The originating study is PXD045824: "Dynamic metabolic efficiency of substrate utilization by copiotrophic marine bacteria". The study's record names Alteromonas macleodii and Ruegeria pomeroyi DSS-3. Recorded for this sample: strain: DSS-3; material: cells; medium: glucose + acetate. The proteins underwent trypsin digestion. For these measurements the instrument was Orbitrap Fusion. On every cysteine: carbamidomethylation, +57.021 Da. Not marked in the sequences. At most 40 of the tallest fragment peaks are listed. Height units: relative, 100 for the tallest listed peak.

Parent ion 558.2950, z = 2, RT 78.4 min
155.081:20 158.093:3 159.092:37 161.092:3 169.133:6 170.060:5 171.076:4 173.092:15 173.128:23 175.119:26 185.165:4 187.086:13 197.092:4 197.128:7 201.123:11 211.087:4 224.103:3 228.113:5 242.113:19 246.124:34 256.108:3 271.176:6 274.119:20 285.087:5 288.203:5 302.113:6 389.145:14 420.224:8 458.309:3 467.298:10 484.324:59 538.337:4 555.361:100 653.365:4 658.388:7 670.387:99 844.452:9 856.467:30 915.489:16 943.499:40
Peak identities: 175.119 y_1 +R; 288.203 y_2 +L; 484.324 y_4 +PV; 555.361 y_5 +A; 670.387 y_6 +D; 856.467 y_7 +W; 943.499 y_8 +S; 173.092 b_2 +AT; 158.093 y_1-NH3; 271.176 y_2-NH3; 467.298 y_4-NH3; 538.337 y_5-NH3; 653.365 y_6-NH3; 420.224 y_7-NH3²⁺; 155.081 b_2-H2O; 242.113 b_3-H2O; 169.133 PV-CO internal; 197.128 PV internal; 246.124 SW-CO internal; 256.108 SW-H2O internal; 274.119 SW internal; 302.113 WD internal; 389.145 SWD internal; 159.092 immonium W
Peptide matches:
  ATSWDAPVLR, firm
PTMs: none; Chemical formula: C50H78N14O15; Monoisotopic mass: 1114.5771 Da; Bond coverage: 7 of 9; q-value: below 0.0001; Protein: Saccharopine dehydrogenase [NAD(+), L-lysine-forming] (lkr, Q5LNA5); Residues: 282-291; Protein's organism: Ruegeria pomeroyi; Measured neutral mass: 1114.575 Da; Order taken from the database: A1-T2, P7-V8